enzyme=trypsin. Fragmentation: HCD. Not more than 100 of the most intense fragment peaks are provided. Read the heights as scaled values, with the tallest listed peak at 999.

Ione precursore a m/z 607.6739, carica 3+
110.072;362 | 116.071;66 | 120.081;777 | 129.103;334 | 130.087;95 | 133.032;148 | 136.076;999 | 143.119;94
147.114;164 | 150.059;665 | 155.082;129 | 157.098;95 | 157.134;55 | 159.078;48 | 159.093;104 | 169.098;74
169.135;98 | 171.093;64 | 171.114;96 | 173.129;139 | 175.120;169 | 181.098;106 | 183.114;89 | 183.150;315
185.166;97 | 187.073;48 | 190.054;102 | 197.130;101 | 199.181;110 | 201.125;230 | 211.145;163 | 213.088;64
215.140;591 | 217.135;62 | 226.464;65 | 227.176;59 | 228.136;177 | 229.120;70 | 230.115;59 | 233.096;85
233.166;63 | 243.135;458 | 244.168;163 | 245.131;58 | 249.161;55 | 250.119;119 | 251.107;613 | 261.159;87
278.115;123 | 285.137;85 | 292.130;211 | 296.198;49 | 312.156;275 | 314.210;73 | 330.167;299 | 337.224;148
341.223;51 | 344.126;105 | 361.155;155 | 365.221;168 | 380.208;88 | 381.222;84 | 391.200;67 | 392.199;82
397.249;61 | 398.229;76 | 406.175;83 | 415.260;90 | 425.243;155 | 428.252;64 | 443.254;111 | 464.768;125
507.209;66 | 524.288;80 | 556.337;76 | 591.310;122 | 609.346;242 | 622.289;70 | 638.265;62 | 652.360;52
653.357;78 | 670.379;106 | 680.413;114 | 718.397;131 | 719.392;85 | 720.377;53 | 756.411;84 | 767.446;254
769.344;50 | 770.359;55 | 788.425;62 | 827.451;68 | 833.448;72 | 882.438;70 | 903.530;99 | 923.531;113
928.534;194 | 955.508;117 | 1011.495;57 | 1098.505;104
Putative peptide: PGPIPFFAAGVSSVLHPK
How sure: 75%
Other candidates: PGPIPFFAAGVSSVIHPK (prob. 25%)
I/L variants: identical fragment masses.
Neutral mass: 1820.000 Da
Labelled peaks, taking the likeliest candidate: 147.114 [y1]; 244.168 [y2]; 381.222 [y3]; 680.413 [y6]; 767.446 [y7]; 923.531 [y9]; 155.082 [b2]; 365.221 [b4]; 609.346 [b6]; 756.411 [b7]; 827.451 [b8]; 955.508 [b10]; 129.103 [y1-H2O]; 130.087 [y1-NH3]; 425.243 [y8-NH3 2+]; 337.224 [a4]; 228.136 [internal AGV]; 392.199 [internal PFF]; 110.072 [Imm-H]; 120.081 [Imm-F]